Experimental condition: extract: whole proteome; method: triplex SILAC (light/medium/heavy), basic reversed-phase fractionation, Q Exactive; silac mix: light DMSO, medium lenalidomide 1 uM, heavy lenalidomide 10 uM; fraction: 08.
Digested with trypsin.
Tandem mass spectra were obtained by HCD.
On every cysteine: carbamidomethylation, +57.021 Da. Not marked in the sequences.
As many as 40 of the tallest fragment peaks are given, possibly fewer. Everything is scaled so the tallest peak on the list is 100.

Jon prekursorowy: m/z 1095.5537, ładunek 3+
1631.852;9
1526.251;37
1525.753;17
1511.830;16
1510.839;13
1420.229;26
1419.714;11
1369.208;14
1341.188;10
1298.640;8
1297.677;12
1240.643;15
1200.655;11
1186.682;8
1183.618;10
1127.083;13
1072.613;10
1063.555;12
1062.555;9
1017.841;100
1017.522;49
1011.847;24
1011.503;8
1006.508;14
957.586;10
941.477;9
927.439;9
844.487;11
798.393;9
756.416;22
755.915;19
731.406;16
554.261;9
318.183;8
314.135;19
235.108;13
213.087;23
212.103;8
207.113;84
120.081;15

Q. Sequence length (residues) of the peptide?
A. Residues: 29.

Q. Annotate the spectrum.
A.
731.406	y6
844.487	y7 +L
957.586	y8 +I
1072.613	y9 +D
1200.655	y10 +Q
1510.839	y13 +PNV
755.915	y13 2+
941.477	y16 2+ +EQN
1062.555	y18 2+ +LE
1127.083	y19 2+ +E
1183.618	y20 2+ +L
1240.643	y21 2+ +N
1369.208	y24 2+ +GSL
1419.714	y25 2+ +T
1525.753	y27 2+ +PD
1017.522	y27 3+
235.108	b2 +SF
207.113	a2
212.103	NP internal
213.087	PD internal
314.135	PDT internal
554.261	PNVQD internal
120.081	imm F
756.416	y13 2+ isotope
1511.830	y13 isotope
1526.251	y27 2+ isotope

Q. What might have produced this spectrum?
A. SFPDTGSLNLELEEQNPNVQDILGELREK - almost certain, 99%